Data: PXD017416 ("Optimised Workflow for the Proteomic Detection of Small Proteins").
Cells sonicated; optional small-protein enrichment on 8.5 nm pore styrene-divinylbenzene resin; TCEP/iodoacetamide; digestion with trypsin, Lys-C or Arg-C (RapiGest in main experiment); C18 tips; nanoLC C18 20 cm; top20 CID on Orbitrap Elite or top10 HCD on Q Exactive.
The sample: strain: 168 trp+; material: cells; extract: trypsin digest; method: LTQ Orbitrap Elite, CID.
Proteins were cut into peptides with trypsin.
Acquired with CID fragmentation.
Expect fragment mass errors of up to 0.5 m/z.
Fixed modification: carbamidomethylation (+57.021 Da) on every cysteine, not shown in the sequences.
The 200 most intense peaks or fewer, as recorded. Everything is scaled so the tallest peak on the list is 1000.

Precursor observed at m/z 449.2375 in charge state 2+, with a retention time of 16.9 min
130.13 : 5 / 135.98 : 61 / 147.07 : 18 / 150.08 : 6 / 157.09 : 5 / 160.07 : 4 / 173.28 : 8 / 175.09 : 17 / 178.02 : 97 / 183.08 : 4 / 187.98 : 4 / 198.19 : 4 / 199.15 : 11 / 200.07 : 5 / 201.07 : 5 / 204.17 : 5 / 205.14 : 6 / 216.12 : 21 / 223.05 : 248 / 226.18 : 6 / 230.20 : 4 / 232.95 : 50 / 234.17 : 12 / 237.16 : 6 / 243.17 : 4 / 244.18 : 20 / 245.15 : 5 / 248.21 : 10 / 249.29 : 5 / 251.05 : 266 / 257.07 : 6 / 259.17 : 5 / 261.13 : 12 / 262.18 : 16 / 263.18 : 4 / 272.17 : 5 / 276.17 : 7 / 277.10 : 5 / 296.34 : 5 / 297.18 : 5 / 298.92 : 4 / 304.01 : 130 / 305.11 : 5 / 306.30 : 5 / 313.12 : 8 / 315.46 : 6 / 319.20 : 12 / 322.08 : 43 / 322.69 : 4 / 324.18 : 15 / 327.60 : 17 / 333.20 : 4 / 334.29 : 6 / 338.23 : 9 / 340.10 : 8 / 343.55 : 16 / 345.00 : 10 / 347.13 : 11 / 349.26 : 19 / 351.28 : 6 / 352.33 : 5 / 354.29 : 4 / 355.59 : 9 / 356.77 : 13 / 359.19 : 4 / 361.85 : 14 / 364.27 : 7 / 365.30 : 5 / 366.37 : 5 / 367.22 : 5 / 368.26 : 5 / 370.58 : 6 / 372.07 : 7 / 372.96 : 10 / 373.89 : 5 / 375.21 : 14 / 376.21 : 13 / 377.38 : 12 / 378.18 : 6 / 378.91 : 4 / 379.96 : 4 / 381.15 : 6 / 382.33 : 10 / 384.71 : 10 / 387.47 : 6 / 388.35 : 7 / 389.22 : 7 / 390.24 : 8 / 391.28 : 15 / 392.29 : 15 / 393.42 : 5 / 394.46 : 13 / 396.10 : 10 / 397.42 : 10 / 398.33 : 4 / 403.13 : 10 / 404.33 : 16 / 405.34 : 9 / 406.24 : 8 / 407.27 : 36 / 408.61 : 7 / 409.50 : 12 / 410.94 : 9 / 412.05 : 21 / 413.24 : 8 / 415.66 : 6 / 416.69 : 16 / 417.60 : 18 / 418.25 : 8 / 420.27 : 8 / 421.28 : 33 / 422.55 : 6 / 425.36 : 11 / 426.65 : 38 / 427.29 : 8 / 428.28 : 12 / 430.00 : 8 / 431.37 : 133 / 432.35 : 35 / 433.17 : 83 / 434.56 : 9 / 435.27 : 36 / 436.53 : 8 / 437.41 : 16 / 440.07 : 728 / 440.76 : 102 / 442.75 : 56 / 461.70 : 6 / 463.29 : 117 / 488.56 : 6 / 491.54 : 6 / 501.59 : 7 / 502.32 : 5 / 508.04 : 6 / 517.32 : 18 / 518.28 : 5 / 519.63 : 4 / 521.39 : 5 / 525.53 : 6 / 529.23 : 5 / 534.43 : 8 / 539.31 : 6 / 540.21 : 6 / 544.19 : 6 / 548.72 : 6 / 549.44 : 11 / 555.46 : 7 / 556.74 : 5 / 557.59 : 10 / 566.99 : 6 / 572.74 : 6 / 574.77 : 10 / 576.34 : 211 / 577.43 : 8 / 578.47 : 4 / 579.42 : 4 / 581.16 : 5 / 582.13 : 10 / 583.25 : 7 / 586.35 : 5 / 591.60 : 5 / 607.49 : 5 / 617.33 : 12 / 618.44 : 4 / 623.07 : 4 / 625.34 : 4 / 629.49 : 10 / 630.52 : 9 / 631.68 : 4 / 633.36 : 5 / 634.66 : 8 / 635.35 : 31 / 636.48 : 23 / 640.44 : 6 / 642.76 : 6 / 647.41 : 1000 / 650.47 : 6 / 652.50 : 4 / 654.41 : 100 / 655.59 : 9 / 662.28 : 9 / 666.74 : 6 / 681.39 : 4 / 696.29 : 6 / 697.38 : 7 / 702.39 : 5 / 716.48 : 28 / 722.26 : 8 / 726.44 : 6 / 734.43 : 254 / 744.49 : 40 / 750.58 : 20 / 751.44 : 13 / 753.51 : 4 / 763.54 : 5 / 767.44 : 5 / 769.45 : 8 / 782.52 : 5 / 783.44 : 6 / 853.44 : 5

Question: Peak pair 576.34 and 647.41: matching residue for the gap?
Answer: The peaks are 71.07 apart, matching alanine (A) with residue mass 71.04.

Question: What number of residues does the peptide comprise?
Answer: Length: 8 residues.

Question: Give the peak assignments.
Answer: y4 = 463.29; y5 +I = 576.34; y6 +A = 647.41; y7 +S = 734.43; b2 +YS = 251.05; b3 +A = 322.08; b4 +I = 435.27; y7-H2O = 716.48; b3-H2O = 304.01; a2 = 223.05; a4 = 407.27; precursor-H2O^2 = 440.07; y5+i = 577.43

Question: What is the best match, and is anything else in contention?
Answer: YSAINTTK
Conf.: 99%

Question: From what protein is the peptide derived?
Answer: SPbeta prophage-derived glycosyltransferase SunS (sunS, O31986), residues 359 to 366.